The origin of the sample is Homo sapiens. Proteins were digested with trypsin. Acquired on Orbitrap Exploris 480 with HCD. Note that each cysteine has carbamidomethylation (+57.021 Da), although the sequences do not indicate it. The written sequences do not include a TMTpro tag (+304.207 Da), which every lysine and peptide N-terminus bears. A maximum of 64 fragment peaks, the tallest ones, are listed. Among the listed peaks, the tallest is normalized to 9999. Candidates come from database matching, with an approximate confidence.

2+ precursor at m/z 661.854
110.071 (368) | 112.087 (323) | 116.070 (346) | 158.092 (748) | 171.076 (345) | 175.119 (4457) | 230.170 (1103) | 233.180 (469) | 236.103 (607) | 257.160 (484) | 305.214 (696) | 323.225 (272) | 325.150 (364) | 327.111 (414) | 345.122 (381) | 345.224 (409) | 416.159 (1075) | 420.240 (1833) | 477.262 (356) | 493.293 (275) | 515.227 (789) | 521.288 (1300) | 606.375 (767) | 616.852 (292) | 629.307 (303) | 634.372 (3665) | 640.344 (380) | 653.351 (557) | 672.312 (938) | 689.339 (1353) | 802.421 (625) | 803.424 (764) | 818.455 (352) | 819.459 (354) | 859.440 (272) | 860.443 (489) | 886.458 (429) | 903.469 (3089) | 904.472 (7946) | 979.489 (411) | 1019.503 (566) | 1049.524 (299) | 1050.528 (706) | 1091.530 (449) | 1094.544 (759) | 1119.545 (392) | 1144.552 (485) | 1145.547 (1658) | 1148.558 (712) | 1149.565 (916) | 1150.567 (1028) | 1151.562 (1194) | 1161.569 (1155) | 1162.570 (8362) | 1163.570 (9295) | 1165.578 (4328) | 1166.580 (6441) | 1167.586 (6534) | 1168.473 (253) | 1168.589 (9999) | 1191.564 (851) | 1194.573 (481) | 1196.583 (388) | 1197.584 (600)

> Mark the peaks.
175.119 [y1]; 345.224 [y3]; 689.339 [y6]; 802.421 [y7]; 903.469 [y8]; 420.240 [b1]; 521.288 [b2]; 634.372 [b3]; 818.455 [b5]; 1049.524 [b7]; 158.092 [y1-NH3]; 257.160 [y2-NH3]; 672.312 [y6-NH3]; 493.293 [a2]; 606.375 [a3]; 327.111 [internal PSC-H2O]; 345.122 [internal PSC]; 416.159 [internal PSCA]; 515.227 [internal PSCAV]; 112.087 [imm(R-NH3)]; 305.214 [cleaved tag]; 819.459 [b5 iso1]

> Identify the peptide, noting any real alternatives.
DTLPSCAVR (secure)